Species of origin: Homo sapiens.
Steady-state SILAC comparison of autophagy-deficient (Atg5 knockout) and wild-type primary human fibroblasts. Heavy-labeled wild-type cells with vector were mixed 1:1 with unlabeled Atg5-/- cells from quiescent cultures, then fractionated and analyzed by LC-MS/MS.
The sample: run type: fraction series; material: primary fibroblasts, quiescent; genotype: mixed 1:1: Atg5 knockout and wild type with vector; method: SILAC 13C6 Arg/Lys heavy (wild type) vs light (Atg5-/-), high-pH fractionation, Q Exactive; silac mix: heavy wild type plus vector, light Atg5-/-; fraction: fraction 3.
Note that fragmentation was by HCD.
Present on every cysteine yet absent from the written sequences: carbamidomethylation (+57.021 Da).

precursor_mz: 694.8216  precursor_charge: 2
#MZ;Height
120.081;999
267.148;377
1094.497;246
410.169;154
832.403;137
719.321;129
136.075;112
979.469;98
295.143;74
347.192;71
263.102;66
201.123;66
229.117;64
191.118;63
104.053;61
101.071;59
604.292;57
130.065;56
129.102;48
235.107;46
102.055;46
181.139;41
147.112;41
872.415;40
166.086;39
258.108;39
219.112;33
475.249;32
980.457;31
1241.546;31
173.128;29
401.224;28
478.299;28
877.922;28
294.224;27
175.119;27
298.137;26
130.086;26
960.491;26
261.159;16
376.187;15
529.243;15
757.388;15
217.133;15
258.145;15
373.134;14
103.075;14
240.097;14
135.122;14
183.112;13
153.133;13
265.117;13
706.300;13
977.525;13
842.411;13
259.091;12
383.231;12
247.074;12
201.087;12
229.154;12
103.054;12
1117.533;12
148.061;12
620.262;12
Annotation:
m/z 147.112: y1
m/z 347.192: y3
m/z 475.249: y4
m/z 604.292: y5
m/z 719.321: y6
m/z 832.403: y7
m/z 979.469: y8
m/z 1094.497: y9
m/z 295.143: b2
m/z 410.169: b3
m/z 129.102: y1-H2O
m/z 130.086: y1-NH3
m/z 258.145: y2-H2O
m/z 267.148: a2
m/z 201.087: internal AE
m/z 201.123: internal LD-CO
m/z 229.117: internal LD
m/z 235.107: internal FD-CO
m/z 240.097: internal EQ-H2O
m/z 258.108: internal EQ
m/z 261.159: internal FL
m/z 263.102: internal FD
m/z 373.134: internal DEQ
m/z 376.187: internal DFL
m/z 101.071: Imm-Q
m/z 102.055: Imm-E
m/z 120.081: Imm-F
Candidate: FFDFLDEQAEK [very strong, 99%]
Mods: none | Formula: C65H89N13O21 | Theoretical neutral mass: 1387.6296 Da | Protein match: Plexin-B2 (PLXNB2, O15031) | Residues: 1657-1667 | Species: Homo sapiens